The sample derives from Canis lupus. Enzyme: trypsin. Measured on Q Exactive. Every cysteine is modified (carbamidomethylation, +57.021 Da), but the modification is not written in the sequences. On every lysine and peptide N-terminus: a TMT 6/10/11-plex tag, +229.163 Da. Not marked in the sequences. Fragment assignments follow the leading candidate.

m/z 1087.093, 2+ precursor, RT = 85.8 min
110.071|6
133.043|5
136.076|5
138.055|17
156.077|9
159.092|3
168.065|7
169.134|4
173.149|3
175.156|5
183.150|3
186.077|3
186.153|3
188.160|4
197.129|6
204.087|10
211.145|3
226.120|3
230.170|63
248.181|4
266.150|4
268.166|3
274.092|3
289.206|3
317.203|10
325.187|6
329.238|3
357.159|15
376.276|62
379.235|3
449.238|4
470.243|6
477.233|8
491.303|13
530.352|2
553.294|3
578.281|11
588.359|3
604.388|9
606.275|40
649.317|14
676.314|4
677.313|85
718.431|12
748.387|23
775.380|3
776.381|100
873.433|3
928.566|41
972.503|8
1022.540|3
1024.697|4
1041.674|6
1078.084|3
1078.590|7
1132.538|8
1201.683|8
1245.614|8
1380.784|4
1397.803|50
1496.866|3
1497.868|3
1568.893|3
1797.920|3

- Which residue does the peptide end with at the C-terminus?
  Lysine, symbol K.

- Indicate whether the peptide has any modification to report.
  None.

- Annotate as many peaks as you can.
  imm(C(cam)) 133.04; VP-CO internal 169.13; LP-CO internal 183.15; VP internal 197.13; LP internal 211.15; tag ion 230.17; AVP internal 268.17; a1 289.21; b1 317.20; PLN internal 325.19; PVC internal 357.16; y1 376.28; a2 449.24; PVCL internal 470.24; b2 477.23; y2 491.30; a3 578.28; y3 604.39; b3 606.28; a4 649.32; b4 677.31; y4 718.43; a5 748.39; b5 776.38; b6 873.43; y6 928.57; b7 972.50; parent-H2O^2 1078.08; parent-H2O^2 isotope 1078.59; b8 1132.54; y8 1201.68; b9 1245.61; y10-NH3 1380.78; y10 1397.80; y11 1496.87; y11 isotope 1497.87; b14 1797.92

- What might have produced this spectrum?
  SCEAVPVCLPLNLDK (0.99)

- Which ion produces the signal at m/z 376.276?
  Peak at m/z 376.276, assigned y1: the last residue (K), charge 1+.

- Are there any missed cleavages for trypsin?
  Count: 0.

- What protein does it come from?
  Vitamin K-dependent protein S (A0A8C0NZN2), residues 288 to 302; it is shared, with other genes numbering 3.

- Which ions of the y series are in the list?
  y1, y2, y3, y4, y6, y8, y10 and y11.